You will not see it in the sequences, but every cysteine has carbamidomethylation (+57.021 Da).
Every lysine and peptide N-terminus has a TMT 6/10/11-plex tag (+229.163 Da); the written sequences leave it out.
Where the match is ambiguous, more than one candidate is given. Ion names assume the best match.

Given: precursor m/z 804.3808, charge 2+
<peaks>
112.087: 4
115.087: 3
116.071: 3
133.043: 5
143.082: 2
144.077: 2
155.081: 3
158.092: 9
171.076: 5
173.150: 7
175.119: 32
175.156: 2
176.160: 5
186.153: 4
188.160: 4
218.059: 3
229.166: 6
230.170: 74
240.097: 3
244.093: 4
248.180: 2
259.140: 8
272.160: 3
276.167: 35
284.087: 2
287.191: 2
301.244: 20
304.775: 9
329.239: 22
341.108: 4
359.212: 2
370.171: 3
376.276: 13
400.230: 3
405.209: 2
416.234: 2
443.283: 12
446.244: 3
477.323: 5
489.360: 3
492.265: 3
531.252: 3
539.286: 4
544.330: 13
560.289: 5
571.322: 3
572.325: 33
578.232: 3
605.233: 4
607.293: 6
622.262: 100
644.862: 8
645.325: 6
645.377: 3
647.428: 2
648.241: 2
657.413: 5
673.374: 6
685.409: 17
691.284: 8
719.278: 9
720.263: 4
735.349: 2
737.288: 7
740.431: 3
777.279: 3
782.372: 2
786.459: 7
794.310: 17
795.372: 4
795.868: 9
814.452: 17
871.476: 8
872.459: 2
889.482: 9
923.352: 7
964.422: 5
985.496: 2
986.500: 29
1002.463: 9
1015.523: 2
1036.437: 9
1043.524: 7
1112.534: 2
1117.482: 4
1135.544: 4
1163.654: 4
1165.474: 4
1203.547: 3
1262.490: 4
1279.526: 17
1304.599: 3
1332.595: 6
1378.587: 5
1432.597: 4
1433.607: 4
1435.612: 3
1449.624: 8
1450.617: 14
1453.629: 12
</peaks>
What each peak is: 622.262 (y5) | 230.170 (tag ion) | 276.167 (y2) | 572.325 (b3) | 175.119 (y1) | 986.500 (b7) | 329.239 (b1) | 301.244 (a1) | 685.409 (b4) | 814.452 (b5) | 1279.526 (y11) | 794.310 (y7) | 544.330 (a3) | 443.283 (b2) | 795.868 (prec-NH3 2+) | 719.278 (y6-H2O) | 158.092 (y1-NH3) | 1036.437 (y9) | 871.476 (b6) | 259.140 (y2-NH3) | 923.352 (y8) | 737.288 (y6) | 786.459 (a5) | 1043.524 (b8) | 1332.595 (b10) | 657.413 (a4) | 133.043 (immonium C(cam)) | 720.263 (y6-NH3) | 795.372 (prec-H2O 2+) | 1165.474 (y10) | 605.233 (y5-NH3) | 244.093 (NE internal) | 112.087 (immonium R-NH3) | 1262.490 (y11-NH3) | 1203.547 (b9) | 1304.599 (a10) | 777.279 (y7-NH3) | 218.059 (GC internal) | 405.209 (y3) | 1015.523 (a8)
Best hit: VNEIEGN[Deamidated]GCETR
P(correct): 0.99
Lower-ranked matches: none
Modified residues: deamidation on N7
Molecular formula: C61[13C]4H107N18[15N]O26S
Mass error: +0.7 ppm
Explained intensity: 68%
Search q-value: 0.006
From protein: Giant globin linker protein (L2a, A0A7U1GJL6)
Protein positions: 82-93

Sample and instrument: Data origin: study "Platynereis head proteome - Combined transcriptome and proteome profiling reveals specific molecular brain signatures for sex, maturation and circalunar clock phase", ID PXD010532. The sample was obtained from Platynereis dumerilii. Recorded for this sample: material: head; time: immature; mixed in run: new moon and free-running full moon, immature heads. Cleavage enzyme: trypsin. For these measurements the instrument was Q Exactive and fragmentation was done by HCD.